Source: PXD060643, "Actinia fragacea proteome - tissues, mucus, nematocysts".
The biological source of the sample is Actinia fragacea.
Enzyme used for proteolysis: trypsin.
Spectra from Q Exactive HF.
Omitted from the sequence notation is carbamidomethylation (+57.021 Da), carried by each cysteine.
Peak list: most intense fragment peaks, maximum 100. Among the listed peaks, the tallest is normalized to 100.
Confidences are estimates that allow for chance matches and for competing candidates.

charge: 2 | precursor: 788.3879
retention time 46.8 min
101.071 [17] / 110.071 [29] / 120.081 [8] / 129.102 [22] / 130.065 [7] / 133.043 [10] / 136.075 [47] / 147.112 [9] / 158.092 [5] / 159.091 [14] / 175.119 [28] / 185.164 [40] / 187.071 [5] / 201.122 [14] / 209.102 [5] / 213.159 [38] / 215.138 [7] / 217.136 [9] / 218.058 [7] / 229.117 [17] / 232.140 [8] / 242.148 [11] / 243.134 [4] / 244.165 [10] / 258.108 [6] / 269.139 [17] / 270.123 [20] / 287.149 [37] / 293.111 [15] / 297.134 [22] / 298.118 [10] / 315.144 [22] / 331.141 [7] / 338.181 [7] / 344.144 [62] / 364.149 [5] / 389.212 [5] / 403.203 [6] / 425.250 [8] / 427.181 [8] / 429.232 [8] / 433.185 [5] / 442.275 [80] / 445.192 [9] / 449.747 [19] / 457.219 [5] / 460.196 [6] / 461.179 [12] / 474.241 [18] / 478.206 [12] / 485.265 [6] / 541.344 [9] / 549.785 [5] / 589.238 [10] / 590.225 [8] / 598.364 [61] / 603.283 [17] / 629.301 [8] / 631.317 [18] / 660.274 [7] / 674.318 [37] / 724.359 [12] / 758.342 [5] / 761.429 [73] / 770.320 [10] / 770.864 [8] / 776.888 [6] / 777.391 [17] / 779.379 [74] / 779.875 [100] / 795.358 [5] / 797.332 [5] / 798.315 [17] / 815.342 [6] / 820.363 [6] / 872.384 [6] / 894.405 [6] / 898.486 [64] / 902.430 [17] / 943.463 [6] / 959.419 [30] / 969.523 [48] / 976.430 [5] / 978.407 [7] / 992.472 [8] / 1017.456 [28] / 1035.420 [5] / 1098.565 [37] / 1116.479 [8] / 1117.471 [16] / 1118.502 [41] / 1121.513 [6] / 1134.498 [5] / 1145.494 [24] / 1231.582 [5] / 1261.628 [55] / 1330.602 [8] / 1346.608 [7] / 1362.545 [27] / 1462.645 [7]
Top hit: QWYEAHYGVPLGR
Probability correct: 0.99
Elemental formula: C74H102N20O19
Bonds covered: 11 of 12
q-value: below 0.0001
Protein: 40S ribosomal protein S8 (LOC116305119, A0A6P8IUU3)
Explained peaks: a1 = 101.071, H immonium = 110.071, Y immonium = 136.075, y1-NH3 = 158.092, W immonium = 159.091, y1 = 175.119, int. AH = 209.102, y2 = 232.140, a2 = 287.149, int. YE = 293.111, b2-H2O = 297.134, b2-NH3 = 298.118, b2 = 315.144, int. YEA = 364.149, y4-NH3 = 425.250, y4 = 442.275, y8^2 = 449.747, int. HYGV = 457.219, b3-H2O = 460.196, b3-NH3 = 461.179, b3 = 478.206, y9^2 = 485.265, y5 = 541.344, y10^2 = 549.785, b4-H2O = 589.238, b4-NH3 = 590.225, y6 = 598.364, y11^2 = 631.317, b5-H2O = 660.274, y12^2 = 724.359, y7 = 761.429, parent-H2O^2 = 779.379, parent-NH3^2 = 779.875, b6-H2O = 797.332, b6-NH3 = 798.315, b6 = 815.342, y8 = 898.486, y9 = 969.523, b7 = 978.407, b8 = 1035.420, y10 = 1098.565, b9-H2O = 1116.479, b9-NH3 = 1117.471, b9 = 1134.498, y11 = 1261.628